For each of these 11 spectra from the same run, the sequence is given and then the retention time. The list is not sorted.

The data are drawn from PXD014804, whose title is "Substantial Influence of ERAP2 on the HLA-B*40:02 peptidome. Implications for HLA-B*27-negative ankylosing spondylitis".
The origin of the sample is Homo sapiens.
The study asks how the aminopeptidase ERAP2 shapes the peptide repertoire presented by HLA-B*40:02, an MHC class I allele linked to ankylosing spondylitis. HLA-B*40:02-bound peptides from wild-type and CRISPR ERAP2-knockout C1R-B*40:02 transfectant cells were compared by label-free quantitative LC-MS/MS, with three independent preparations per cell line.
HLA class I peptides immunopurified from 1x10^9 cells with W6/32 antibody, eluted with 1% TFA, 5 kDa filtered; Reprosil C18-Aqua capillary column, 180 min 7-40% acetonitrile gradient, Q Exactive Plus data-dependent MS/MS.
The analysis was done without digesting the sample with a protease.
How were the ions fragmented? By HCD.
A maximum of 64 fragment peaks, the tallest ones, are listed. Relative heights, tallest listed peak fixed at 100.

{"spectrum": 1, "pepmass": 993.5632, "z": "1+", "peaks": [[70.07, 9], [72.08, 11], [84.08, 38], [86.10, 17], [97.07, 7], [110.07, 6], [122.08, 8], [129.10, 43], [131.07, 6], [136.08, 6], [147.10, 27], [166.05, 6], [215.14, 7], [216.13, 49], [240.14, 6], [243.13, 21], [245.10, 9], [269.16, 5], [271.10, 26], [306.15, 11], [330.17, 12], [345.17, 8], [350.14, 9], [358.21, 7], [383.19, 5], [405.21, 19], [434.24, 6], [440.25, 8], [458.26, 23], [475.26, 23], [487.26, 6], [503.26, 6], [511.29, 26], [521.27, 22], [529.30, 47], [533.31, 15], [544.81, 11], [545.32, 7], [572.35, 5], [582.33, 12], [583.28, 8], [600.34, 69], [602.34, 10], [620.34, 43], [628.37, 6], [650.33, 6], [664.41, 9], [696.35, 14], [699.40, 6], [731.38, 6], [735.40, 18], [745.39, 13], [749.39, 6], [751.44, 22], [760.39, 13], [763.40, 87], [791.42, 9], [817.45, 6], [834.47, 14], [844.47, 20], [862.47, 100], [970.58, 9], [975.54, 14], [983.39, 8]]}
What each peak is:
| m/z | ion |
|---|---|
| 72.08 | imm(V) |
| 84.08 | imm(K-NH3) |
| 86.10 | imm(L/I) |
| 136.08 | imm(Y) |
| 215.14 | a2 |
| 216.13 | internal SK |
| 243.13 | b2 |
| 306.15 | internal AAY |
| 330.17 | b3 |
| 358.21 | internal SKAA |
| 405.21 | internal AAYV |
| 434.24 | internal KAAY |
| 440.25 | b4-H2O |
| 458.26 | b4 |
| 511.29 | b5-H2O |
| 529.30 | b5 |
| 582.33 | b6-H2O |
| 600.34 | b6 |
| 664.41 | y6 |
| 735.40 | a7 |
| 745.39 | b7-H2O |
| 751.44 | y7 |
| 763.40 | b7 |
| 834.47 | a8 |
| 862.47 | b8 |
| 975.54 | p-H2O |
Sequence: IESKAAYVL 0.99
RT: 56.0 min

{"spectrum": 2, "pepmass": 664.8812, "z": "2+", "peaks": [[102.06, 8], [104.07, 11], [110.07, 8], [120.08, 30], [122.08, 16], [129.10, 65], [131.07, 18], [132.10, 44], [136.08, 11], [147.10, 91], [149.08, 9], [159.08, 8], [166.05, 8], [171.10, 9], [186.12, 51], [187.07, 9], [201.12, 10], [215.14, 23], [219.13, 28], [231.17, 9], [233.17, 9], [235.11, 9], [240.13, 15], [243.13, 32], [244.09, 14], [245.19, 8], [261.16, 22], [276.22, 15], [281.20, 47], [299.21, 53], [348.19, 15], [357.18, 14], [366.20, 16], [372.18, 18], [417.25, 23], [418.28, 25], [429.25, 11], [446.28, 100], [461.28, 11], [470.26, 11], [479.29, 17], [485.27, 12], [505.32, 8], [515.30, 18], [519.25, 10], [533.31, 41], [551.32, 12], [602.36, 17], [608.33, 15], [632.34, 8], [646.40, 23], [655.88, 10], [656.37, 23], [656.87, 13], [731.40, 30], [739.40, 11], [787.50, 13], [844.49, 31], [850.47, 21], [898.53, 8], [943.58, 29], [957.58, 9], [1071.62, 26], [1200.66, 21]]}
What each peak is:
| m/z | ion |
|---|---|
| 102.06 | imm(E) |
| 132.10 | y1 |
| 240.13 | b2-H2O |
| 366.20 | y6(2+) |
| 479.29 | y8(2+) |
| 485.27 | b4 |
| 602.36 | y5 |
| 655.88 | p-H2O(2+) |
| 656.37 | p-NH3(2+) |
| 731.40 | y6 |
| 844.49 | y7 |
| 957.58 | y8 |
| 1071.62 | y9 |
| 1200.66 | y10 |
Sequence: KENLLESVQRL 0.99
RT: 74.0 min

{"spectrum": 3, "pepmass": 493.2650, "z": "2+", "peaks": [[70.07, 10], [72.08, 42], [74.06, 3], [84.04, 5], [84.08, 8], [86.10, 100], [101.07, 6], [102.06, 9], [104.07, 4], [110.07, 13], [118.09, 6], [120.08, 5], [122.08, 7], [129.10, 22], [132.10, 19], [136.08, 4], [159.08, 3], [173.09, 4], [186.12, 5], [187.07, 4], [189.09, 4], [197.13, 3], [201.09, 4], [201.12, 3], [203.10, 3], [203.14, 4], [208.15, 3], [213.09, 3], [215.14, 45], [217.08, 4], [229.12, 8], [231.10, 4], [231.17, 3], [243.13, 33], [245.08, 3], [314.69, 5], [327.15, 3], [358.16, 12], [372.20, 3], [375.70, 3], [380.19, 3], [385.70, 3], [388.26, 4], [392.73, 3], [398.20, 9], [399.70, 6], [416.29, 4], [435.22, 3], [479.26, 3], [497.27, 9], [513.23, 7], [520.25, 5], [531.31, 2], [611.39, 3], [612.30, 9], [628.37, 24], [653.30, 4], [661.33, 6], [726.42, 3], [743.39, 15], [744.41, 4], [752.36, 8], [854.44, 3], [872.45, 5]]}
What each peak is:
| m/z | ion |
|---|---|
| 70.07 | imm(P) |
| 72.08 | imm(V) |
| 84.04 | imm(E-H2O) |
| 84.08 | imm(K-NH3) |
| 86.10 | imm(L/I) |
| 102.06 | imm(E) |
| 132.10 | y1 |
| 186.12 | internal GK |
| 213.09 | internal DP |
| 215.14 | a2 |
| 217.08 | internal ED-CO |
| 231.17 | y2 |
| 243.13 | b2 |
| 245.08 | internal ED |
| 314.69 | y6(2+) |
| 358.16 | b3 |
| 372.20 | y7(2+) |
| 398.20 | internal PDGK |
| 416.29 | y4 |
| 497.27 | internal PDGKV |
| 531.31 | y5 |
| 628.37 | y6 |
| 743.39 | y7 |
| 872.45 | y8 |
Sequence: LEDPDGKVL 0.99
RT: 50.2 min

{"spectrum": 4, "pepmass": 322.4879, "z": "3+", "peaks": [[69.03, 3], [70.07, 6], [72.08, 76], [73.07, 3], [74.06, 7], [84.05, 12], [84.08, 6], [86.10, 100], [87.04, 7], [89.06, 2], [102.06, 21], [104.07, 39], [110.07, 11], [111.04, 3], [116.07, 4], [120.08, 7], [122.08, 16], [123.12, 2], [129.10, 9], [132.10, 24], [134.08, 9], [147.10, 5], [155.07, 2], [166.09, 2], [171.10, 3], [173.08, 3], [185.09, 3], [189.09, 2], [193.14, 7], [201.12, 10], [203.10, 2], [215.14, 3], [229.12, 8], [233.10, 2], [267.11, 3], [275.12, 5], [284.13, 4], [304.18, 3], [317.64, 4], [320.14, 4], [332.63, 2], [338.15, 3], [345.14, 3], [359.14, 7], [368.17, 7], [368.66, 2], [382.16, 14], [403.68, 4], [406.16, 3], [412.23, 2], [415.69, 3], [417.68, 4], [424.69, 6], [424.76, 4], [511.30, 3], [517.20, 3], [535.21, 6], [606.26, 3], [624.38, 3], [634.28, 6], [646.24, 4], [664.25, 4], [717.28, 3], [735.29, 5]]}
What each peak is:
| m/z | ion |
|---|---|
| 72.08 | imm(V) |
| 84.05 | imm(E-H2O) |
| 86.10 | imm(L/I) |
| 102.06 | imm(E) |
| 110.07 | imm(H) |
| 132.10 | y1 |
| 201.12 | a2 |
| 229.12 | b2 |
| 267.11 | internal HE |
| 275.12 | internal HH |
| 317.64 | b5(2+) |
| 320.14 | internal HEA-H2O |
| 338.15 | internal HEA |
| 382.16 | b6(2+) |
| 406.16 | internal MHH |
| 417.68 | b7(2+) |
| 424.69 | y7-H2O(2+) |
| 535.21 | internal EMHH |
| 634.28 | b5 |
Sequence: VEMHHEAL 0.90
RT: 32.2 min

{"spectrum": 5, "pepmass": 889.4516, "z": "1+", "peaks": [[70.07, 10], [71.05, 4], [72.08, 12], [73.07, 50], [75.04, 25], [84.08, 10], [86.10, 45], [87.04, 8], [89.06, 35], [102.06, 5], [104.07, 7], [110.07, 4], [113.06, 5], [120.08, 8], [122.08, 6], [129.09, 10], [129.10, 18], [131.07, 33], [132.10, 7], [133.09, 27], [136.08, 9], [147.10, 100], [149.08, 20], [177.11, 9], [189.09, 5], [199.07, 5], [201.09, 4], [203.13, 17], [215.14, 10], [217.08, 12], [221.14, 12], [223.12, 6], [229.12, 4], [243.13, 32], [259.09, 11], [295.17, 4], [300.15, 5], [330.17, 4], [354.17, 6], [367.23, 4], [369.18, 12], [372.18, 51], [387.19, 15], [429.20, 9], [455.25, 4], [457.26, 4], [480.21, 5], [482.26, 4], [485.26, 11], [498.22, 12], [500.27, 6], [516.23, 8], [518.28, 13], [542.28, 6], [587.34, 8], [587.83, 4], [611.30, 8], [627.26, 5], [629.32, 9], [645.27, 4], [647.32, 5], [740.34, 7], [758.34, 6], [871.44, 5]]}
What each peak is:
| m/z | ion |
|---|---|
| 86.10 | imm(L/I) |
| 102.06 | imm(E) |
| 132.10 | y1 |
| 215.14 | a2 |
| 243.13 | b2 |
| 300.15 | internal ELG |
| 330.17 | y3-H2O |
| 372.18 | b3 |
| 387.19 | y4-H2O |
| 429.20 | internal EELG |
| 457.26 | a4 |
| 485.26 | b4 |
| 500.27 | y5-H2O |
| 518.28 | y5 |
| 542.28 | b5 |
| 611.30 | b6-H2O |
| 629.32 | b6 |
| 647.32 | y6 |
| 740.34 | b7-H2O |
| 871.44 | p-H2O |
Sequence: IEELGSEL 0.98
RT: 70.1 min

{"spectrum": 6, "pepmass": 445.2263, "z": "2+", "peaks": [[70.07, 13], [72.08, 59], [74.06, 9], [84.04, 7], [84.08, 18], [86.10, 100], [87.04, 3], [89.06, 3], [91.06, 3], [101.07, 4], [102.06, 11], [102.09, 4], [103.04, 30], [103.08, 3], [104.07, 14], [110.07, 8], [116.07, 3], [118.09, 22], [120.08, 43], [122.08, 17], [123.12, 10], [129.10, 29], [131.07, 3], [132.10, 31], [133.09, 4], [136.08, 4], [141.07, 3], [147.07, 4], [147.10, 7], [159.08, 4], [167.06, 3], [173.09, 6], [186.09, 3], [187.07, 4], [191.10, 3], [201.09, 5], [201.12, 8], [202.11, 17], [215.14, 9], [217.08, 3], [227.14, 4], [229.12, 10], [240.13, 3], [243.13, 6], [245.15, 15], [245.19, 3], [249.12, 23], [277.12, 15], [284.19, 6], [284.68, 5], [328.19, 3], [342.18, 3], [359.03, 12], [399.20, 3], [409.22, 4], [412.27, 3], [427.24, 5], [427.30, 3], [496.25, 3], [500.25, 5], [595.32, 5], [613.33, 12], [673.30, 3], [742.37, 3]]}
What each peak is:
| m/z | ion |
|---|---|
| 72.08 | imm(V) |
| 74.06 | imm(T) |
| 84.04 | imm(E-H2O) |
| 86.10 | imm(L/I) |
| 102.06 | imm(E) |
| 110.07 | imm(H) |
| 118.09 | y1 |
| 120.08 | imm(F) |
| 141.07 | internal TG-H2O |
| 159.08 | internal TG |
| 215.14 | internal LT |
| 243.13 | internal EL |
| 249.12 | a2 |
| 277.12 | b2 |
| 342.18 | y3 |
| 399.20 | y4 |
| 409.22 | internal LTGH |
| 500.25 | y5 |
| 595.32 | y6-H2O |
| 613.33 | y6 |
| 742.37 | y7 |
Sequence: FELTGHSV 0.99
RT: 56.7 min

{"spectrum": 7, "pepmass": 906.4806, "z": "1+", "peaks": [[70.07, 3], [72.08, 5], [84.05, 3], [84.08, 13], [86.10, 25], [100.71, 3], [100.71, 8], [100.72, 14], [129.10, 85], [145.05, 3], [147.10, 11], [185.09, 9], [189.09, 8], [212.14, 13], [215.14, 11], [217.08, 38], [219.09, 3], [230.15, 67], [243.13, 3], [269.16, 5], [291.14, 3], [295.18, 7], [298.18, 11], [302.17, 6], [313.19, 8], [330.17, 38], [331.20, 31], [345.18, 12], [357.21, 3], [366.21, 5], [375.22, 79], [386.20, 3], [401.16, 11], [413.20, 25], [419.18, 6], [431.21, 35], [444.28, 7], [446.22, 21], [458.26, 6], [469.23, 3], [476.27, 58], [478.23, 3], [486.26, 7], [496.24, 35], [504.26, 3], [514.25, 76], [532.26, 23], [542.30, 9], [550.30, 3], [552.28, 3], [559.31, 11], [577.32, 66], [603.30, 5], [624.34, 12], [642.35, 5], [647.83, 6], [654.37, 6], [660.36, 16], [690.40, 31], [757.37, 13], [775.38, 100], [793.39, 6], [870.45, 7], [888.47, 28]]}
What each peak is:
| m/z | ion |
|---|---|
| 84.05 | imm(E-H2O) |
| 84.08 | imm(K-NH3) |
| 86.10 | imm(L/I) |
| 189.09 | a2 |
| 212.14 | internal TK-H2O |
| 215.14 | internal IT |
| 217.08 | b2 |
| 230.15 | internal TK |
| 243.13 | internal EI |
| 302.17 | a3 |
| 313.19 | internal TTK-H2O |
| 330.17 | b3 |
| 331.20 | internal TTK |
| 345.18 | internal TKD |
| 357.21 | y3-H2O |
| 375.22 | y3 |
| 413.20 | b4-H2O |
| 431.21 | b4 |
| 444.28 | internal ITTK |
| 446.22 | internal TTKD |
| 458.26 | y4-H2O |
| 476.27 | y4 |
| 514.25 | b5-H2O |
| 532.26 | b5 |
| 559.31 | y5-H2O |
| 577.32 | y5 |
| 642.35 | b6-H2O |
| 660.36 | b6 |
| 690.40 | y6 |
| 757.37 | b7-H2O |
| 775.38 | b7 |
| 888.47 | p-H2O |
Sequence: SEITTKDL 0.99
RT: 45.5 min

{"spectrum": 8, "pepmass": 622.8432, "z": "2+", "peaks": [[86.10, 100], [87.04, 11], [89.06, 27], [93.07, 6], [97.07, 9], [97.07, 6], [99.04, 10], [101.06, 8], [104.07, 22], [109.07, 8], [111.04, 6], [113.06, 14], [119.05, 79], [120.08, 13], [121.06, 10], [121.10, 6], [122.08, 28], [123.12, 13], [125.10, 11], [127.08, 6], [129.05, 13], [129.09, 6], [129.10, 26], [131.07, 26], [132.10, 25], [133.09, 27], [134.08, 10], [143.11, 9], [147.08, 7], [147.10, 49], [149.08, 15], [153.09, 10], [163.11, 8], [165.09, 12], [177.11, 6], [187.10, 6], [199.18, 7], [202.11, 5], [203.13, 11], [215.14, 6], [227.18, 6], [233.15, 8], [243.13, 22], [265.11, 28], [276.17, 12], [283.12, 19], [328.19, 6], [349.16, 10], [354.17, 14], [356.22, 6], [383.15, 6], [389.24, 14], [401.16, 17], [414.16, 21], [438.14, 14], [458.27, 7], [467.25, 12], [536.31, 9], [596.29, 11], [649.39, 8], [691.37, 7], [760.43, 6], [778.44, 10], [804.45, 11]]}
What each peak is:
| m/z | ion |
|---|---|
| 86.10 | imm(L/I) |
| 120.08 | imm(F) |
| 132.10 | y1 |
| 243.13 | y2-H2O |
| 354.17 | b3 |
| 356.22 | internal ELL |
| 389.24 | y3 |
| 467.25 | b4 |
| 536.31 | y4 |
| 596.29 | b5 |
| 649.39 | y5 |
| 691.37 | b6-H2O |
| 760.43 | y6-H2O |
| 778.44 | y6 |
Sequence: (pyro)-QELLELFKEL 0.99
RT: 132.9 min

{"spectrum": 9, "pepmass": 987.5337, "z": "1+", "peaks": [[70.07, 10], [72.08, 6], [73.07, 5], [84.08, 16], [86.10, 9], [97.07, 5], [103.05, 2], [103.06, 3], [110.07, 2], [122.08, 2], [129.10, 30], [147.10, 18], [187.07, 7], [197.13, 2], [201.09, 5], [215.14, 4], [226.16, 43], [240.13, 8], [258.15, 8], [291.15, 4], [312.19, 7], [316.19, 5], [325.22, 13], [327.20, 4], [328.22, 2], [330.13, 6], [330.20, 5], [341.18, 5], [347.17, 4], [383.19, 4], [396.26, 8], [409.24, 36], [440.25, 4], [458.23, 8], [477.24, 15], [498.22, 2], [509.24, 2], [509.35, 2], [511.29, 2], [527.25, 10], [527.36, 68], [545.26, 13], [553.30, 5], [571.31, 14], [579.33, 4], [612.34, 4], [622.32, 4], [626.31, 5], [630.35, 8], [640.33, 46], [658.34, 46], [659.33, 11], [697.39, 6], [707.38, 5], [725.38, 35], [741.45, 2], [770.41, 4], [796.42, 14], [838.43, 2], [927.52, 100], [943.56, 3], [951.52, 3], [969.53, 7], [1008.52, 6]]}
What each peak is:
| m/z | ion |
|---|---|
| 70.07 | imm(P) |
| 84.08 | imm(K-NH3) |
| 86.10 | imm(L/I) |
| 201.09 | b2 |
| 215.14 | y2-H2O |
| 312.19 | y3-H2O |
| 330.13 | b3 |
| 330.20 | y3 |
| 458.23 | b4 |
| 527.25 | b5-H2O |
| 545.26 | b5 |
| 630.35 | a6 |
| 640.33 | b6-H2O |
| 658.34 | b6 |
| 838.43 | b8-H2O |
| 969.53 | p-H2O |
Sequence: AEEKSIPTL 0.99
RT: 54.3 min

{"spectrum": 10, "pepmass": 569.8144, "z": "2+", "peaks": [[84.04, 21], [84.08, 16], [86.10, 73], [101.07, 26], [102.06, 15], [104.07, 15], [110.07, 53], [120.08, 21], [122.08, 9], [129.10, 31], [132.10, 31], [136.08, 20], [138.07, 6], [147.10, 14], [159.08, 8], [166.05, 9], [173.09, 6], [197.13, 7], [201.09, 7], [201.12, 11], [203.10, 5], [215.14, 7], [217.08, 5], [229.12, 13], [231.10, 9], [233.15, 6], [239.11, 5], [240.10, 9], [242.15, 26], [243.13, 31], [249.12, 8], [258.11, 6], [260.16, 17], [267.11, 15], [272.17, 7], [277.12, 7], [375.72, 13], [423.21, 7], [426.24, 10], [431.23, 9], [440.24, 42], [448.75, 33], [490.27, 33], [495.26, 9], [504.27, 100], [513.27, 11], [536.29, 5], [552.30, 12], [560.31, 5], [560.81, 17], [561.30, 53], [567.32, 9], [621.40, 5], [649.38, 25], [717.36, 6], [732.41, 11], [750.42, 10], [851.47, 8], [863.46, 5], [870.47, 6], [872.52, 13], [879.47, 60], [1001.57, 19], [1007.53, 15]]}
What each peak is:
| m/z | ion |
|---|---|
| 84.04 | imm(E-H2O) |
| 86.10 | imm(L/I) |
| 101.07 | imm(Q) |
| 102.06 | imm(E) |
| 110.07 | imm(H) |
| 132.10 | y1 |
| 197.13 | internal LT-H2O |
| 203.10 | internal TE-CO |
| 215.14 | internal LT |
| 231.10 | internal TE |
| 239.11 | a2 |
| 240.10 | internal EQ-H2O |
| 242.15 | y2-H2O |
| 243.13 | y2-NH3 |
| 258.11 | internal EQ |
| 260.16 | y2 |
| 267.11 | b2 |
| 375.72 | b6(2+) |
| 423.21 | b3 |
| 431.23 | b7-H2O(2+) |
| 440.24 | b7(2+) |
| 495.26 | b8-H2O(2+) |
| 504.27 | b8(2+) |
| 536.29 | b4 |
| 560.81 | p-H2O(2+) |
| 561.30 | p-NH3(2+) |
| 649.38 | b5 |
| 732.41 | b6-H2O |
| 750.42 | b6 |
| 851.47 | a7 |
| 872.52 | y7 |
| 879.47 | b7 |
| 1001.57 | y8 |
| 1007.53 | b8 |
Sequence: HERLLTEQL 0.99
RT: 53.4 min

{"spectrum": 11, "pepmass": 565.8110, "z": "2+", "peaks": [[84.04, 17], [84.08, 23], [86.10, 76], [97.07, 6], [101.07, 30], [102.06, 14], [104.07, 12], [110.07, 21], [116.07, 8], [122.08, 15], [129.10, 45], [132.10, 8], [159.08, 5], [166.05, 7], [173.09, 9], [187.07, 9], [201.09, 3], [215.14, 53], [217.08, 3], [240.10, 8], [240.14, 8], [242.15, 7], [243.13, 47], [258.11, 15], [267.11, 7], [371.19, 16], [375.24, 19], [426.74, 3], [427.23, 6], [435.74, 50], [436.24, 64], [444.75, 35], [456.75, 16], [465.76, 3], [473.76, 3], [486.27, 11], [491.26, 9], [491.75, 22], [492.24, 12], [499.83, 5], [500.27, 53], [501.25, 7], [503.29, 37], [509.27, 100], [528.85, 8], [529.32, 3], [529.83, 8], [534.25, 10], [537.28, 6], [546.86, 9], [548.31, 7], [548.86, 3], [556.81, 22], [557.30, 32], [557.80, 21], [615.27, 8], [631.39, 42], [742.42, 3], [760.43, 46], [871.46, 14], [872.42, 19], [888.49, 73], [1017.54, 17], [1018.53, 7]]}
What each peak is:
| m/z | ion |
|---|---|
| 84.04 | imm(E-H2O) |
| 84.08 | imm(K-NH3) |
| 86.10 | imm(L/I) |
| 101.07 | imm(Q) |
| 102.06 | imm(E) |
| 132.10 | y1 |
| 215.14 | a2 |
| 240.10 | internal EQ-H2O |
| 243.13 | b2 |
| 258.11 | internal EQ |
| 371.19 | b3 |
| 375.24 | y3 |
| 435.74 | y7-H2O(2+) |
| 436.24 | y7-NH3(2+) |
| 444.75 | y7(2+) |
| 456.75 | b7(2+) |
| 491.26 | b8-H2O(2+) |
| 491.75 | b8-NH3(2+) |
| 500.27 | b8(2+) |
| 503.29 | y4 |
| 509.27 | y8(2+) |
| 556.81 | p-H2O(2+) |
| 557.30 | p-NH3(2+) |
| 631.39 | y5 |
| 742.42 | y6-H2O |
| 760.43 | y6 |
| 871.46 | y7-NH3 |
| 888.49 | y7 |
| 1017.54 | y8 |
Sequence: IEQEKQRSL 0.98
RT: 23.6 min